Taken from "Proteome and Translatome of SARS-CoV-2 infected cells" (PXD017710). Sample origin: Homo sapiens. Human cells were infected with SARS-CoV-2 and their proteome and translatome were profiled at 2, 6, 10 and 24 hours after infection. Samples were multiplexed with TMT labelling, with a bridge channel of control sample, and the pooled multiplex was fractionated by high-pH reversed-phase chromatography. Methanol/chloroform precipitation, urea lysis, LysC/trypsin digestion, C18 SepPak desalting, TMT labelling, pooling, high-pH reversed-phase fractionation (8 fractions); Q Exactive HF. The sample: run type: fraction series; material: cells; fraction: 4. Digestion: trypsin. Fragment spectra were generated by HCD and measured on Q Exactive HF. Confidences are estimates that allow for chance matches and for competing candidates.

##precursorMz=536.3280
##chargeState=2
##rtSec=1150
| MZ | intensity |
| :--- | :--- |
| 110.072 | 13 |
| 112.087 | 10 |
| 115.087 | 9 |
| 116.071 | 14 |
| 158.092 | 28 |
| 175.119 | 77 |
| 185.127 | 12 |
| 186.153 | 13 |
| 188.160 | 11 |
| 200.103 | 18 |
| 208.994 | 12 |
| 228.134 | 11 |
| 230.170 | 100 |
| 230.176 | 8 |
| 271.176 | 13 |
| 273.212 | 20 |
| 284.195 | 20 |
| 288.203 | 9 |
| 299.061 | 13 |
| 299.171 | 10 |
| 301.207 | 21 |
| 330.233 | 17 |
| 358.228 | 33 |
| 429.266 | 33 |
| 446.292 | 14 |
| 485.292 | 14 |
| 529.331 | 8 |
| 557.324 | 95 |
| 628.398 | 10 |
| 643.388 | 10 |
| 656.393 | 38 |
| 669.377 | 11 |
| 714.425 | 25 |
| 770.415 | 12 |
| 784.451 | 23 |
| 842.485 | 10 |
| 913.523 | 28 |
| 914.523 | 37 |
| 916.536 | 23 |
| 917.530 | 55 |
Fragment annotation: 112.087 -> immonium R-NH3, 158.092 -> y1-NH3, 175.119 -> y1, 200.103 -> int AQ, 228.134 -> int QV, 230.170 -> cleaved tag, 271.176 -> y2-NH3, 288.203 -> y2, 299.171 -> int AQV, 330.233 -> a1, 358.228 -> b1, 429.266 -> b2, 529.331 -> a3, 557.324 -> b3, 628.398 -> a4, 643.388 -> y5, 656.393 -> b4, 714.425 -> y6, 784.451 -> b5
Candidate sequences: {"(+229.16)-QAQVQIR": 0.99}
Elemental formula: C43[13C]4H83N14[15N]O13 | Monoisotopic mass: 1070.6399 Da | Intensity explained: 61% | Cleavages seen: 6 of 6 | From protein: Desmoglein-2 (DSG2, Q14126) | Species: Homo sapiens